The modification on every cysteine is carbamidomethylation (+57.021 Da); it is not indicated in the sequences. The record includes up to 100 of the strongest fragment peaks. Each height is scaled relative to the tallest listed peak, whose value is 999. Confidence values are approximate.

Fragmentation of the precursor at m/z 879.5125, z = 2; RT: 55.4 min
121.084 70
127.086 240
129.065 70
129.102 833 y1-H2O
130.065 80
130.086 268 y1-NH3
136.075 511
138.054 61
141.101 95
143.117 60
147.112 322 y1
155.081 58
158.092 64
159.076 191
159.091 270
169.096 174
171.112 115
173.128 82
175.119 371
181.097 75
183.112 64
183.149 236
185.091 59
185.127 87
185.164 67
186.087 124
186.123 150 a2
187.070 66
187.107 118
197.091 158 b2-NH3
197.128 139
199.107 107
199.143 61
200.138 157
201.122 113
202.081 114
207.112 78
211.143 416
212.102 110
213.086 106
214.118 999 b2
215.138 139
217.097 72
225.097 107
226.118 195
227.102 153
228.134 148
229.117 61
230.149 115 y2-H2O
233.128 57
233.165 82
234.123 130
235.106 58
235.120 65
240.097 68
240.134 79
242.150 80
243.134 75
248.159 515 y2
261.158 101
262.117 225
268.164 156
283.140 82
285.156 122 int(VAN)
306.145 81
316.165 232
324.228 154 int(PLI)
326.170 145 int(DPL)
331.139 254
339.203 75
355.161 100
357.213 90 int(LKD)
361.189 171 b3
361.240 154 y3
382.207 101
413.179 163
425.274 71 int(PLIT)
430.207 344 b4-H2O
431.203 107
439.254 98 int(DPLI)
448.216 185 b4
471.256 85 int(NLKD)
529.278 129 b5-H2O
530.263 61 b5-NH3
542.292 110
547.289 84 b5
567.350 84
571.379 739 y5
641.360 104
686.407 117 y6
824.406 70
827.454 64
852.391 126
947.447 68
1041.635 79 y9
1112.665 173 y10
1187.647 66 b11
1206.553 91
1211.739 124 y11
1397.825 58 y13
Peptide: VNFSVVANLKDPLITK
Confidence: 99%
Alternatives: none
Mods: none
Molecular formula: C81H136N20O23
Monoisotopic mass: 1757.0087 Da
Precursor error: +1.0 ppm
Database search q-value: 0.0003
Neutral mass: 1757.010 Da
Order taken from the database: V1-N2, N8-K10, P12-L13

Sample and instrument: Peptides were generated by digestion with trypsin. Frag. method: HCD.